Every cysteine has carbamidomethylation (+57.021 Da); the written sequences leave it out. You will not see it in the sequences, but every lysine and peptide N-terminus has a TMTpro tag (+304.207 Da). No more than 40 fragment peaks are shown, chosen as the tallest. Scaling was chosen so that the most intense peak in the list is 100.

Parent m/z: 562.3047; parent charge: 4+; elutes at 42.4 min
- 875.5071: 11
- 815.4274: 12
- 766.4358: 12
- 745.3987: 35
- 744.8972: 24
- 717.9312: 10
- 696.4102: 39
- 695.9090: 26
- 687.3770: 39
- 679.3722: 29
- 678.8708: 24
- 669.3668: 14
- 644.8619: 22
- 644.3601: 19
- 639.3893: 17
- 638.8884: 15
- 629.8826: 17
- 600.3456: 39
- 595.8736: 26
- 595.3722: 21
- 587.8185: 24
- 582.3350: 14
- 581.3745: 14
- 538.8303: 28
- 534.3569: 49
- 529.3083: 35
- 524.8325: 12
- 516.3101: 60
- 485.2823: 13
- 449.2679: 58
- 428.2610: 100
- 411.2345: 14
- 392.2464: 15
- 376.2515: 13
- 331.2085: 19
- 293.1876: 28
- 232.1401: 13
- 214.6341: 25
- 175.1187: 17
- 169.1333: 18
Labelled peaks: {"175.1187": "y1", "214.6341": "y4(2+)", "232.1401": "y2", "331.2085": "y3", "376.2515": "b1", "411.2345": "y4-NH3", "428.2610": "y4", "516.3101": "b3-H3PO4", "529.3083": "y5", "538.8303": "b8-H3PO4(2+)", "582.3350": "y6-H2O", "587.8185": "b8(2+)", "595.3722": "b9-H3PO4(2+)", "595.8736": "b9-H3PO4(2+) M+1", "600.3456": "y6", "638.8884": "b10-H3PO4(2+)", "639.3893": "b10-H3PO4(2+) M+1", "644.3601": "b9(2+)", "644.8619": "b9(2+) M+1", "669.3668": "y7-H2O", "678.8708": "b10-H2O(2+)", "679.3722": "b10-H2O(2+) M+1", "687.3770": "y7", "695.9090": "b11-H3PO4(2+)", "696.4102": "b11-H3PO4(2+) M+1", "744.8972": "b11(2+)", "745.3987": "b11(2+) M+1"}
Suggested sequence: AAS[Phospho]PPRPLLSNASATPVGR (0.99)
Formula: C88[13C]7H162N27[15N]2O31P; Calculated monoisotopic mass: 2245.1905 Da; Precursor mass error: -0.3 ppm; Matched intensity: 74%; Cleavages seen: 11 of 18; Organism: Homo sapiens

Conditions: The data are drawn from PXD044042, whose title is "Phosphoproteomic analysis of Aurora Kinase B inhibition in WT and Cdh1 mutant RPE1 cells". Organism of origin: Homo sapiens. Digestion enzyme: trypsin. Instrument used: Orbitrap Eclipse. Fragmentation used: HCD.